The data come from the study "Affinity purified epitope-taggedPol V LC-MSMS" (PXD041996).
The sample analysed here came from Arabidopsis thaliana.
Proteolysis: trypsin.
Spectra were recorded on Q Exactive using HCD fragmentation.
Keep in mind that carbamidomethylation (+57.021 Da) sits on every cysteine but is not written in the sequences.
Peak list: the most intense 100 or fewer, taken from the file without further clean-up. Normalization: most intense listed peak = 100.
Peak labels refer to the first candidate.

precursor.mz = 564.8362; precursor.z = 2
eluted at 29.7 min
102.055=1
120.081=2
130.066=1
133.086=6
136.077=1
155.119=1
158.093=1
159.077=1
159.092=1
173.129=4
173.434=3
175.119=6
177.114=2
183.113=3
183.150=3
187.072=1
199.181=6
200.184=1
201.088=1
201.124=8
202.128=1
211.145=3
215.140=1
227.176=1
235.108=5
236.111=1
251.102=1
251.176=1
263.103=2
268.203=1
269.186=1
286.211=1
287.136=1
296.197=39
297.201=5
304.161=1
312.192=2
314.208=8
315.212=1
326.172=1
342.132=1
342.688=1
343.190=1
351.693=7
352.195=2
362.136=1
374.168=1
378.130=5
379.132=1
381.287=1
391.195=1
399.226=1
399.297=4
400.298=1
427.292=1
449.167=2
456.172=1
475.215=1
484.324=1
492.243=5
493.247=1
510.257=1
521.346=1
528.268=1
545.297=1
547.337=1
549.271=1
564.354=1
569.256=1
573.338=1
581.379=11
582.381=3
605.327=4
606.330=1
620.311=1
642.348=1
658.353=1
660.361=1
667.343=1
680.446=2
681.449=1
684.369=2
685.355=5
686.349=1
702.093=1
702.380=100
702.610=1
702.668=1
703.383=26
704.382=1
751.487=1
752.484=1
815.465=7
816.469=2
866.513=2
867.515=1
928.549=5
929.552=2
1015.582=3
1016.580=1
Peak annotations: 102.06: imm(E); 158.09: y1-NH3; 173.13: a2; 175.12: y1; 183.11: b2-H2O; 183.15: int(IP-CO); 199.18: int(LI-CO); 200.18: int(LI-CO) isotope; 201.12: b2; 202.13: b2 isotope; 211.15: int(IP); 215.14: int(LT); 227.18: int(LI); 286.21: a3; 287.14: y2-NH3; 296.20: b3-H2O; 297.20: b3-H2O isotope; 304.16: y2; 312.19: int(PLT); 314.21: b3; 315.21: b3 isotope; 342.69: y6-H2O^2; 343.19: y6-H2O^2 isotope; 351.69: y6^2; 352.20: y6^2 isotope; 374.17: y3-NH3; 391.20: y3; 399.23: int(PLTS); 399.30: a4; 400.30: a4 isotope; 427.29: b4; 475.22: y4-NH3; 492.24: y4; 493.25: y4 isotope; 528.27: int(PLTSE); 605.33: y5; 606.33: y5 isotope; 684.37: y6-H2O; 685.36: y6-NH3; 702.38: y6; 703.38: y6 isotope; 704.38: y6 2nd isotope; 815.47: y7; 816.47: y7 isotope; 928.55: y8; 929.55: y8 isotope; 1015.58: y9; 1016.58: y9 isotope
First choice: LSLIPLTSER - confident
Mods: none
Formula: C50H89N13O16
Calculated mass: 1127.6550 Da
Intensity explained: 80%
Bond coverage: 9 of 9
Residues the ladder does not order: none